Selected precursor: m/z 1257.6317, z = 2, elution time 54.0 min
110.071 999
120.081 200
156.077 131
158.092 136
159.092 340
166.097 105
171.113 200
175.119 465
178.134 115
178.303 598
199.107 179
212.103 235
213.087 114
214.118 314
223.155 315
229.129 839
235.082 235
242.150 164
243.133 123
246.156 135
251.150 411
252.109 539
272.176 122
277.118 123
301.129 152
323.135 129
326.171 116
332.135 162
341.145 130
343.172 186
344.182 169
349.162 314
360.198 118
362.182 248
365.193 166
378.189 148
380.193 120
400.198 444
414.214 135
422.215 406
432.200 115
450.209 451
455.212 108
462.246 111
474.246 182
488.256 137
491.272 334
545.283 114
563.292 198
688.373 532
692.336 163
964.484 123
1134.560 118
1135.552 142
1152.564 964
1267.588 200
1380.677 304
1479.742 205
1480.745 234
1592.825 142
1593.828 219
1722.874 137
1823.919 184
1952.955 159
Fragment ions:
- 175.119: y1 +R
- 246.156: y2 +A
- 360.198: y3 +N
- 488.256: y4 +Q
- 688.373: y6 +SL
- 964.484: y8 +FE
- 1152.564: y10 +ST
- 1267.588: y11 +D
- 1380.677: y12 +L
- 1479.742: y13 +V
- 1592.825: y14 +L
- 199.107: b2 +TP
- 450.209: b4 +NH
- 563.292: b5 +L
- 692.336: b6 +E
- 158.092: y1-NH3
- 229.129: y2-NH3
- 343.172: y3-NH3
- 432.200: b4-H2O
- 545.283: b5-H2O
- 171.113: a2
- 422.215: a4
- 212.103: int. PN
- 223.155: int. HL-CO
- 242.150: int. LQ
- 243.133: int. LE
- 251.150: int. HL
- 252.109: int. NH
- 277.118: int. FE
- 326.171: int. LET-H2O
- 344.182: int. LET
- 349.162: int. PNH
- 362.182: int. HLE-H2O
- 365.193: int. NHL
- 380.193: int. HLE
- 462.246: int. PNHL
- 110.071: H immonium
- 120.081: F immonium
- 1480.745: y13 isotope
- 1593.828: y14 isotope
ID: TPNHLETELVLDSTFESLQNAR
Match probability: 99%
Alternative assignments: none
Modifications: none
Elemental formula: C108H172N30O39
Mass error: +3.6 ppm
Explained intensity: 70%
Cleavages seen: 15 of 21
Order taken from the database: T1-P2, N3-H4, T7-E8, S13-T14, F15-E16, S17-L18

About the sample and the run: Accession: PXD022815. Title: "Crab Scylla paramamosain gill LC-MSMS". The sample was sourced from Scylla paramamosain. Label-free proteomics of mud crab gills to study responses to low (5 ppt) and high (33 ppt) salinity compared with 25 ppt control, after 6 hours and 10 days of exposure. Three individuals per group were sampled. For digestion, trypsin was used. The peptide ions were fragmented by HCD; the mass spectrometer was Orbitrap Fusion Lumos.